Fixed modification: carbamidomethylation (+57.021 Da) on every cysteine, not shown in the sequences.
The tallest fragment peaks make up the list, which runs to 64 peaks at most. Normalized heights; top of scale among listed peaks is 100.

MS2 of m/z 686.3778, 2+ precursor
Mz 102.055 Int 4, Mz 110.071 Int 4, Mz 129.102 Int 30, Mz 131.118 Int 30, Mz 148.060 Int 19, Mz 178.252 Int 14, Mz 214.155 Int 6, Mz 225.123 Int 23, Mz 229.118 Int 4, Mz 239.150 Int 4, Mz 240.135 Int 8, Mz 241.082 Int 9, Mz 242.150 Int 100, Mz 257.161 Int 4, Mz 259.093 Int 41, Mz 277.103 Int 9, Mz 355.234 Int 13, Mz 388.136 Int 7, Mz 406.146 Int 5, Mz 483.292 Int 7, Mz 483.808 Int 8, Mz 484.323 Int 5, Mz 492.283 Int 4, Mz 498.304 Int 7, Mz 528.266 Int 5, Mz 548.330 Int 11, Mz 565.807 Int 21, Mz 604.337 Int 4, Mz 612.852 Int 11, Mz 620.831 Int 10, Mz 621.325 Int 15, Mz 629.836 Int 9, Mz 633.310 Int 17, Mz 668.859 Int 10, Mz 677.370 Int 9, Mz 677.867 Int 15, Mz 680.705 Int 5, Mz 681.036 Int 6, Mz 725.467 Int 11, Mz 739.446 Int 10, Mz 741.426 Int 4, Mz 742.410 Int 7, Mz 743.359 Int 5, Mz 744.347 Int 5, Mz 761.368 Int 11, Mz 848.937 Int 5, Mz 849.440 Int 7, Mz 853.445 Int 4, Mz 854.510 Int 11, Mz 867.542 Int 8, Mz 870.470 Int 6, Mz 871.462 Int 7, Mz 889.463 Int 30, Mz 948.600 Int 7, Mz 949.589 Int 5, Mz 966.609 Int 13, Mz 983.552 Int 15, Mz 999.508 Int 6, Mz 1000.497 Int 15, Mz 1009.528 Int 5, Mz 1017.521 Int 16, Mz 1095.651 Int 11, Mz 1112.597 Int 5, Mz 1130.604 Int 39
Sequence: LQLQKQKVEEE
Confidence: 99%
Mods: none
Molecular formula: C59H102N16O21
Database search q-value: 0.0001
Protein's organism: Homo sapiens
Order taken from the database: none
Annotation:
242.150,b2+
259.093,y2-H2O+
1130.604,y9+
889.463,y7+
225.123,b2-NH3+
565.807,y9++
148.060,y1+
633.310,y5+
1017.521,y8+
621.325,y10-NH3++
1000.497,y8-NH3+
677.867,p-NH3++
355.234,b3+
966.609,b8+
548.330,b9++
761.368,y6+
612.852,b10++
1095.651,b9+
739.446,b6+
620.831,y10-H2O++
677.370,p-H2O++
629.836,y10++
277.103,y2+
867.542,b7+
483.808,b8++
498.304,int. QLQK
388.136,y3-H2O+
948.600,b8-H2O+
483.292,b4+
999.508,y8-H2O+
214.155,a2+
744.347,y6-NH3+
1112.597,y9-H2O+
406.146,y3+
949.589,b8-NH3+
484.323,int. KQKV
743.359,y6-H2O+
102.055,Imm-E
229.118,int. VE
604.337,b10-NH3++
257.161,int. QK

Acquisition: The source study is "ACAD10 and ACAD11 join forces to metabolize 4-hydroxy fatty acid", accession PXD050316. Sampled organism(s): Homo sapiens. Protease used: Glu-C. MS instrument: Orbitrap Fusion Lumos | fragmentation: HCD.